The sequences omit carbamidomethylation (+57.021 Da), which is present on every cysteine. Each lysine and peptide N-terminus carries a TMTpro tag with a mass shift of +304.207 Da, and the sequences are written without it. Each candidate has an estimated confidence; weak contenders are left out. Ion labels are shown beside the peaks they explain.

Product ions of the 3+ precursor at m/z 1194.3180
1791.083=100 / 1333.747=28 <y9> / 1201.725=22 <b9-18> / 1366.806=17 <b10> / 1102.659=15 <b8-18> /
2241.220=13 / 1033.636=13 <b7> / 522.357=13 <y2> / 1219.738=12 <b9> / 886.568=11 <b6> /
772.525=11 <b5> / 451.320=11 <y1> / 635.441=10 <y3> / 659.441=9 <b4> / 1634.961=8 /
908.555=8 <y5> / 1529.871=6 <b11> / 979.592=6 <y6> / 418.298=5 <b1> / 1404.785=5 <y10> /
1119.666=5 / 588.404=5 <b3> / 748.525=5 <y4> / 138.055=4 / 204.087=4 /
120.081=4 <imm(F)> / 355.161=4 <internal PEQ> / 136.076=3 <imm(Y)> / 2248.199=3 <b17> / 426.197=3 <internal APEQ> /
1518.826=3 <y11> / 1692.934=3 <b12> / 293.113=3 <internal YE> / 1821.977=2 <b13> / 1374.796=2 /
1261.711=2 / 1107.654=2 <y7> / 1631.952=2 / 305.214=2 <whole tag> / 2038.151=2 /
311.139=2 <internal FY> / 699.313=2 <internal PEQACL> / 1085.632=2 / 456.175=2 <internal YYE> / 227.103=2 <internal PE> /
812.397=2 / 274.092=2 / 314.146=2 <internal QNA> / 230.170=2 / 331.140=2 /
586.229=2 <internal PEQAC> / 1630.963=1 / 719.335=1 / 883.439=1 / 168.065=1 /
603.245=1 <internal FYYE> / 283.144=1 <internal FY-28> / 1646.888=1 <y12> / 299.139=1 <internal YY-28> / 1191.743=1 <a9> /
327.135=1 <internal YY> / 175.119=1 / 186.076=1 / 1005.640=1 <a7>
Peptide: LGLALNFSVFYYEIQNAPEQACLLAK (0.99)
Modified residues: only the fixed ones
Cleavages seen: 22 of 25

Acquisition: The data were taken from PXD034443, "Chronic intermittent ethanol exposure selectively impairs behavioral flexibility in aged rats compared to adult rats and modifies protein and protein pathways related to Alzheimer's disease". The sample derives from Rattus norvegicus. Sample details: material: hippocampus; time: young adult (8 weeks old at start); tmt mix: ethanol gavage and water gavage rats; fraction: 22. Proteins were proteolysed with trypsin. Data acquired on Q Exactive HF.